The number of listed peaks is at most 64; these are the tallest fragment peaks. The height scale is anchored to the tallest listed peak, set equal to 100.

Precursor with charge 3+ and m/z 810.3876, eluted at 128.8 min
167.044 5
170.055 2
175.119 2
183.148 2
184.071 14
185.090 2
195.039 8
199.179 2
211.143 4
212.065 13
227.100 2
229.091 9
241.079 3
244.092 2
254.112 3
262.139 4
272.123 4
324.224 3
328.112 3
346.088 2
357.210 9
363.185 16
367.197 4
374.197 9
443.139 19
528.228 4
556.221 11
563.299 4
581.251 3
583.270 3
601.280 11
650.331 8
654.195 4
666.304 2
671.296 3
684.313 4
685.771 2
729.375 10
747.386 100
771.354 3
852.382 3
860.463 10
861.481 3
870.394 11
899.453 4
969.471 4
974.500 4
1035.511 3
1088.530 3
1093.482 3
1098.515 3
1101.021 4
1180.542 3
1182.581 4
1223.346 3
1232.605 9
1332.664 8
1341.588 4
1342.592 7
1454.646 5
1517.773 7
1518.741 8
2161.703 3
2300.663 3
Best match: NNPDDDLKWVEENIPSSITDK (very high, 99%)
Chemical formula: C104H161N27O40 | Monoisotopic mass: 2428.1394 Da | Cleavages seen: 10 of 20 | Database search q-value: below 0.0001
Ion assignments:
167.044 5 unknown
170.055 2 unknown
175.119 2 unknown
183.148 2 int IP-CO
184.071 14 unknown
185.090 2 int PS
195.039 8 unknown
199.179 2 unknown
211.143 4 int IP
212.065 13 b(2)-NH3
227.100 2 unknown
229.091 9 b(2)
241.079 3 unknown
244.092 2 int EN
254.112 3 int PSS-H2O
262.139 4 y(2)
272.123 4 int PSS
324.224 3 unknown
328.112 3 int PDD
346.088 2 int DDD
357.210 9 int DLK
363.185 16 y(3)
367.197 4 unknown
374.197 9 y(7)^2+
443.139 19 int PDDD
528.228 4 unknown
556.221 11 int PDDDL
563.299 4 y(5)
581.251 3 unknown
583.270 3 unknown
601.280 11 int PSSITD
650.331 8 y(6)
654.195 4 b(6)-NH3
666.304 2 unknown
671.296 3 unknown
684.313 4 int PDDDLK
685.771 2 unknown
729.375 10 y(7)-H2O
747.386 100 y(7)
771.354 3 unknown
852.382 3 unknown
860.463 10 y(8)
861.481 3 unknown
870.394 11 unknown
899.453 4 unknown
969.471 4 unknown
974.500 4 y(9)
1035.511 3 unknown
1088.530 3 unknown
1093.482 3 unknown
1098.515 3 unknown
1101.021 4 y(19)^2+
1180.542 3 b(10)-NH3
1182.581 4 unknown
1223.346 3 unknown
1232.605 9 y(11)
1332.664 8 unknown
1341.588 4 unknown
1342.592 7 unknown
1454.646 5 unknown
1517.773 7 y(13)
1518.741 8 unknown
2161.703 3 unknown
2300.663 3 unknown

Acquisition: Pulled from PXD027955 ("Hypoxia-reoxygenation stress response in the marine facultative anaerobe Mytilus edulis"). Sample: Mytilus edulis. Sample conditions: material: digestive gland mitochondria; extract: phosphoprotein enrichment; treatment: hypoxia-reoxygenation (10 min anoxia, 15 min reoxygenation). The proteins had been digested by trypsin. Measurements were performed with Q Exactive as the instrument.